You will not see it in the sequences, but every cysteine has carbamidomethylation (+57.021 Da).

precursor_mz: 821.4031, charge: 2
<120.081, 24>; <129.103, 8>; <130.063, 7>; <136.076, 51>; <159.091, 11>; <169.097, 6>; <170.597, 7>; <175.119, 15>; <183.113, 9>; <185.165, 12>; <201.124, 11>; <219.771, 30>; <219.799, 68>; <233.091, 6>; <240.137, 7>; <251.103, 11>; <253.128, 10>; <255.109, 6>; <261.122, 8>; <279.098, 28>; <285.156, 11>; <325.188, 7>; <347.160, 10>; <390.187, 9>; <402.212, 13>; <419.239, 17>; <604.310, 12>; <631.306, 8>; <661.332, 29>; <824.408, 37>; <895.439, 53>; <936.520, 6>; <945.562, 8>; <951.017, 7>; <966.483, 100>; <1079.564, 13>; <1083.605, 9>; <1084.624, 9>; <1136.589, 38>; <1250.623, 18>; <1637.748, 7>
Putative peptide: YDLNGLAAYGGQPFR, probability 99%
Mass error: -1.9 ppm
Cleavages seen: 11 of 14
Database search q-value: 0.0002
From protein: Rhoptry neck protein RON8 (TGVEG_306060, A0A125YRV5)
Protein's organism: Toxoplasma gondii
Precursor neutral mass: 1640.792 Da
Stretches of unproven order: Y1-D2, G11-Q12, P13-F14
Fragment ions: 175.119 = y1+, 419.239 = y3+, 604.310 = y5+, 661.332 = y6+, 824.408 = y7+, 895.439 = y8+, 966.483 = y9+, 1079.564 = y10+, 1136.589 = y11+, 1250.623 = y12+, 279.098 = b2+, 402.212 = y3-NH3+, 251.103 = a2+, 285.156 = int(LNG), 120.081 = imm F, 136.076 = imm Y

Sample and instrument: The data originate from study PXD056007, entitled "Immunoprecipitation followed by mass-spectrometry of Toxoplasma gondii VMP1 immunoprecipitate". Sample from Toxoplasma gondii RH. Conditions of this sample: strain: RH TIR1; material: tachyzoites grown in human foreskin fibroblasts; genotype: VMP1 auxin-inducible degron, HA-tagged; treatment: no auxin (IAA); time: 48 h post-infection; extract: anti-HA immunoprecipitate. The enzyme used for digestion was trypsin. MS2 spectra: HCD, acquired on Q Exactive HF.